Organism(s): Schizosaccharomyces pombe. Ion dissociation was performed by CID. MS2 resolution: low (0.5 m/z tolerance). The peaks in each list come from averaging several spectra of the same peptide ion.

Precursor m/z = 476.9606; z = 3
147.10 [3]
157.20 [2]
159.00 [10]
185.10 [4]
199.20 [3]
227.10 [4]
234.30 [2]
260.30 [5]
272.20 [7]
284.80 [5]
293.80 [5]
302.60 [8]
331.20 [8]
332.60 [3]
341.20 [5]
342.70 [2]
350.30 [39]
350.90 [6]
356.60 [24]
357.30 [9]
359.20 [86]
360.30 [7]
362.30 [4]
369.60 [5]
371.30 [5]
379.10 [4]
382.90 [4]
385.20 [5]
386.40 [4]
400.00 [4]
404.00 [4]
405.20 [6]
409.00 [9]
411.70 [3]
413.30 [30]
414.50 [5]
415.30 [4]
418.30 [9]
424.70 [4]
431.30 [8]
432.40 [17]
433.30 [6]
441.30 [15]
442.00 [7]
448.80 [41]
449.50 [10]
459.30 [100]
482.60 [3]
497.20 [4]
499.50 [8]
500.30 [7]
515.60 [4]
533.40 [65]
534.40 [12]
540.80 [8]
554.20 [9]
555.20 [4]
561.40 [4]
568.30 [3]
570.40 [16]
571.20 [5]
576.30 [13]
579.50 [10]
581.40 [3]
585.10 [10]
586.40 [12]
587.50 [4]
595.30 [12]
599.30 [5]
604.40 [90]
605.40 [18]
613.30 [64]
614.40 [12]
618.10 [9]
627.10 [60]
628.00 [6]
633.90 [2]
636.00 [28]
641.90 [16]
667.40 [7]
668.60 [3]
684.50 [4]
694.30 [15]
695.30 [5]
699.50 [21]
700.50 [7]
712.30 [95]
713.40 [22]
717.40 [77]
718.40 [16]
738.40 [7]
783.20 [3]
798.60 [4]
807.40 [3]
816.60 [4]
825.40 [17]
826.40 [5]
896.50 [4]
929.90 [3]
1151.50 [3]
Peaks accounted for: 147.10 (y1), 159.00 (b2), 260.30 (y2), 272.20 (b3), 302.60 (y6^2), 331.20 (y3), 350.30 (y7-18^2), 356.60 (b7^2), 359.20 (y7^2), 385.20 (b4), 409.00 (y8^2), 413.30 (b8^2), 432.40 (y4), 433.30 (y4 13C), 448.80 (b9^2), 533.40 (y5), 534.40 (y5 13C), 540.80 (b11-18^2), 570.40 (y11-18^2), 576.30 (b12-18^2), 579.50 (y11^2), 586.40 (y6-18), 587.50 (y6-18 13C), 595.30 (b6-18), 604.40 (y6), 605.40 (y6 13C), 613.30 (b6), 614.40 (b6 13C), 627.10 (y12-18^2), 636.00 (y12^2), 641.90 (b13^2), 694.30 (b7-18), 695.30 (b7-18 13C), 712.30 (b7), 713.40 (b7 13C), 717.40 (y7), 718.40 (y7 13C), 816.60 (y8), 825.40 (b8), 826.40 (b8 13C), 896.50 (b9)
Putative IDs:
#1 SALIDLVIATTALK	0.99
Modifications: none
Molecular formula: C65H117N15O20
Explained intensity: 71%
Taxon: Schizosaccharomyces pombe